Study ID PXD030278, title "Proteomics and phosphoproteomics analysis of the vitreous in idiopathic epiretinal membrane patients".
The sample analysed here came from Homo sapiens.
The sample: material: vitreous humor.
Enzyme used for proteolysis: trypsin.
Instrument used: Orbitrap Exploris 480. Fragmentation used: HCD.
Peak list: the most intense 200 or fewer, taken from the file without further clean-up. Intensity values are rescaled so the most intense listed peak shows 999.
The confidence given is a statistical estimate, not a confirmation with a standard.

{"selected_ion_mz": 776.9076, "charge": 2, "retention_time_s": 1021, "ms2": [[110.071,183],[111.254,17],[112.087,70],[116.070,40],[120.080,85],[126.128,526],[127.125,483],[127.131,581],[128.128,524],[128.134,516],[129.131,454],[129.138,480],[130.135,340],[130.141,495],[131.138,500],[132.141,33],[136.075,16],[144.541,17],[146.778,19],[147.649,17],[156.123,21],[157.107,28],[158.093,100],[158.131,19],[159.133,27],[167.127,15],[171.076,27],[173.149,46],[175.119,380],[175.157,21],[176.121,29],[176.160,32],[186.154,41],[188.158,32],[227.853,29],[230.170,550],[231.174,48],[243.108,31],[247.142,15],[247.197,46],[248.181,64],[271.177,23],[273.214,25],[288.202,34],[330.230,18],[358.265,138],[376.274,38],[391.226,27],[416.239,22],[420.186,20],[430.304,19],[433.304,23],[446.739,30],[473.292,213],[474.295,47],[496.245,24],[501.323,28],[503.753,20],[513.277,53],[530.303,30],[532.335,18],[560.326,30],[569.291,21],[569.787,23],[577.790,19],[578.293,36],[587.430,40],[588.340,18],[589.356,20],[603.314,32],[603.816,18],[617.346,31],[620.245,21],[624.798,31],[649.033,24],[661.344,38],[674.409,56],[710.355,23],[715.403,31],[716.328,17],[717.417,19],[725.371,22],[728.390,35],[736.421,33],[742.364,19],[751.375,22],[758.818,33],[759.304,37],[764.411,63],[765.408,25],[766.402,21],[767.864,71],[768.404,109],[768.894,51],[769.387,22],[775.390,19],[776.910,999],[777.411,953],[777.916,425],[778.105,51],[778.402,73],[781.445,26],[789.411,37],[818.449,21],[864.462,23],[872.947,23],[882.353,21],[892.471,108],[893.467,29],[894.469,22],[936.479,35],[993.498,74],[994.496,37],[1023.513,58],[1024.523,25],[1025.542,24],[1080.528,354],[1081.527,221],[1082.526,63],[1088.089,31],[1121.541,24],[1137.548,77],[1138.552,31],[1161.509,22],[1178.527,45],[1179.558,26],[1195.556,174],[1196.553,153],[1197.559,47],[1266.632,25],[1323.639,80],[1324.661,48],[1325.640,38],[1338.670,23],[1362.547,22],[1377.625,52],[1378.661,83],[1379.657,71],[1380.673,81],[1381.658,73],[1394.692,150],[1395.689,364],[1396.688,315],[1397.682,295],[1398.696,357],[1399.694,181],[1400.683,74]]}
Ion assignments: 112.087 -> imm R-NH3, 120.080 -> imm F, 126.128 -> reporter ion, 127.125 -> reporter ion, 127.131 -> reporter ion, 128.128 -> reporter ion, 128.134 -> reporter ion, 129.131 -> reporter ion, 129.138 -> reporter ion, 130.135 -> reporter ion, 130.141 -> reporter ion, 131.138 -> reporter ion, 132.141 -> reporter ion isotope, 157.107 -> y1-H2O, 158.093 -> y1-NH3, 175.119 -> y1, 176.121 -> y1 isotope, 230.170 -> whole tag, 231.174 -> whole tag isotope, 271.177 -> y2-NH3, 288.202 -> y2, 420.186 -> internal SGFQ, 446.739 -> b6^2+, 473.292 -> b2, 474.295 -> b2 isotope, 503.753 -> b7-NH3^2+, 513.277 -> y4-NH3, 530.303 -> y4, 532.335 -> a3, 560.326 -> b3, 569.291 -> b8^2+, 569.787 -> b8^2+ isotope, 617.346 -> b4, 624.798 -> b9-NH3^2+, 661.344 -> y5, 736.421 -> a5, 764.411 -> b5, 765.408 -> b5 isotope, 768.404 -> prec-NH3^2+, 776.910 -> prec^2+, 777.411 -> prec^2+ isotope, 777.916 -> prec^2+ 2nd isotope, 789.411 -> y6, 892.471 -> b6, 893.467 -> b6 isotope, 894.469 -> b6 2nd isotope, 936.479 -> y7, 993.498 -> y8, 994.496 -> y8 isotope, 1023.513 -> b7, 1024.523 -> b7 isotope, 1080.528 -> y9, 1081.527 -> y9 isotope, 1082.526 -> y9 2nd isotope, 1137.548 -> b8, 1138.552 -> b8 isotope, 1178.527 -> y10-NH3, 1195.556 -> y10, 1196.553 -> y10 isotope, 1197.559 -> y10 2nd isotope
Interpretation: K[TMT6plex]DSGFQMNQLR
How sure: good, 90%
Alternative assignments: [TMT6plex]-KDSGFQMNQLR (speculative, 5%)
Modifications: a TMT 6/10/11-plex tag on K1
Elemental formula: C63[13C]4H110N19[15N]O20S
Calculated mass: 1551.8031 Da
Matched intensity: 71%
Cleavages seen: 10 of 10
Protein match: Serotransferrin (TF, P02787)
Location: 122-132
Neutral mass: 1551.801 Da